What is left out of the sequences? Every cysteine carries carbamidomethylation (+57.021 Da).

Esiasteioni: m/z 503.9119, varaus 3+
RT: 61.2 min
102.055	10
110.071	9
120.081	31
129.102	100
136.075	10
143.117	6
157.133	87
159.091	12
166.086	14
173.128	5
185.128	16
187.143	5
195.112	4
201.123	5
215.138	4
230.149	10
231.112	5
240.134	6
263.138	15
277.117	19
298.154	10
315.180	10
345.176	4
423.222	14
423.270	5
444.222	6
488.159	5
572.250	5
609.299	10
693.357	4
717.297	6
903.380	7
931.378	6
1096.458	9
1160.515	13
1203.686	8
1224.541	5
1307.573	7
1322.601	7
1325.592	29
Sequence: AITKDENEWKEF - confident, 99%
Mods: none | Chemical formula: C68H100N16O23 | Theoretical neutral mass: 1508.7147 Da | Precursor error: -0.6 ppm | Share of listed intensity explained: 57% | Bond coverage: 6 of 11 | Organism: Mus musculus
Assignments: 166.09 y1, 423.22 y3, 609.30 y4, 1096.46 y8, 1224.54 y9, 1325.59 y10, 185.13 b2, 277.12 y2-H2O, 1307.57 y10-H2O, 157.13 a2, 187.14 IT-CO internal, 215.14 IT internal, 230.15 TK internal, 315.18 WK internal, 345.18 TKD internal, 444.22 EWK internal, 488.16 DENE internal, 102.06 immonium E, 120.08 immonium F, 159.09 immonium W

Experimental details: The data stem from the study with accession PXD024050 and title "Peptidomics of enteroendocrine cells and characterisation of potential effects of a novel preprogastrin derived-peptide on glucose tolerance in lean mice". The biological source of the sample is Mus musculus. No digest: the peptides were measured without adding a protease. MS instrument: Q Exactive.